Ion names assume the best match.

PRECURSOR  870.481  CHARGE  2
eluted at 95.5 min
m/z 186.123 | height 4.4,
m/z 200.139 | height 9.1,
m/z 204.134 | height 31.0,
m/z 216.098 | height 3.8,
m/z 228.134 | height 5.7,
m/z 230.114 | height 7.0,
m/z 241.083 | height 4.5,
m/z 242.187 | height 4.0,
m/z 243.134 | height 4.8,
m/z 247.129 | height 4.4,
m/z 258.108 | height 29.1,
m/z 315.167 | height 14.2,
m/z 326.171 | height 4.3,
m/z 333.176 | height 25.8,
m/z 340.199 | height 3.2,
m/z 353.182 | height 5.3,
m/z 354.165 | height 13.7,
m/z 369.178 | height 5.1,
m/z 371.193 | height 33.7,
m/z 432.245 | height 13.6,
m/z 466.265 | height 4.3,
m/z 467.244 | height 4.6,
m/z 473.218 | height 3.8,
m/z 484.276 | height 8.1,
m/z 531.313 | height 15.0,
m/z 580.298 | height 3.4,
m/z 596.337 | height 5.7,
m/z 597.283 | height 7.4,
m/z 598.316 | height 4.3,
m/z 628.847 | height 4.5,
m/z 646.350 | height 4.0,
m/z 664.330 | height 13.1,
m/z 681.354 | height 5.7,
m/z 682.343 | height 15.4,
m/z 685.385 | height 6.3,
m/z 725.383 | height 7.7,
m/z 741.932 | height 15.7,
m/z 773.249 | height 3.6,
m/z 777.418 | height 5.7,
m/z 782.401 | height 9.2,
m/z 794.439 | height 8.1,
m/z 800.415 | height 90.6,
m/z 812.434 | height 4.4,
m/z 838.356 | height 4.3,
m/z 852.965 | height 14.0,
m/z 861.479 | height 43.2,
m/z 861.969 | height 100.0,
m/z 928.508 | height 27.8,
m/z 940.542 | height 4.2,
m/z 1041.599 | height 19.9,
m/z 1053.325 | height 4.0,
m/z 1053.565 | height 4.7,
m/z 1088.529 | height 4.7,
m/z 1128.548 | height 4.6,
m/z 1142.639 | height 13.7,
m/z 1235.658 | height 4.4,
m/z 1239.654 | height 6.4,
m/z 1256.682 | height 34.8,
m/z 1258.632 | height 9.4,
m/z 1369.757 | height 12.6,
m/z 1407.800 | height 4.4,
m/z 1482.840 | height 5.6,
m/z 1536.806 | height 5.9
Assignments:
861.969 prec-NH3^2
800.415 y8
861.479 prec-H2O^2
1256.682 y12
371.193 b3
204.134 y2
258.108 b2
928.508 y9
333.176 y3
1041.599 y10
741.932 y14^2
682.343 b6-NH3
531.313 y5
315.167 y3-H2O
354.165 b3-NH3
1142.639 y11
432.245 y4
1369.757 y13
782.401 y8-H2O
200.139 int(LN-CO)
794.439 b7-H2O
484.276 b4
597.283 int(PGDVVE)
230.114 a2
1239.654 y12-NH3
685.385 y13^2
1536.806 b14
228.134 int(LN)
681.354 b6-H2O
1482.840 y14
353.182 b3-H2O
369.178 int(PGDV)
243.134 int(EL)
467.244 b4-NH3
628.847 y12^2
241.083 b2-NH3
186.123 y2-H2O
1407.800 b13
466.265 b4-H2O
598.316 b5
940.542 b8
646.350 y6
242.187 int(LK)
216.098 int(NT)
580.298 b5-H2O
Ranking:
1. QELLNTLKPGDVVEGK	almost certain, 99%
PTMs: none
Calculated monoisotopic mass: 1738.9465 Da
Share of listed intensity explained: 87%
Backbone bonds with an ion: 12 of 15
Protein match: Small ribosomal subunit protein bS1 (rpsA, O67462)
Taxon: Aquifex aeolicus
Precursor neutral mass: 1738.947 Da
Residues whose order the peaks leave open: Q1-E2, P9-G10, G15-K16

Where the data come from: Sample origin: Aquifex aeolicus. Conditions of this sample: strain: VF5; material: cells; medium: SME mineral medium with thiosulfate under H2/CO2; time: late exponential phase; extract: total protein extract (5% SDS), S-Trap digestion. enzyme=trypsin. The mass spectrometer used was Q Exactive, with HCD as the fragmentation method.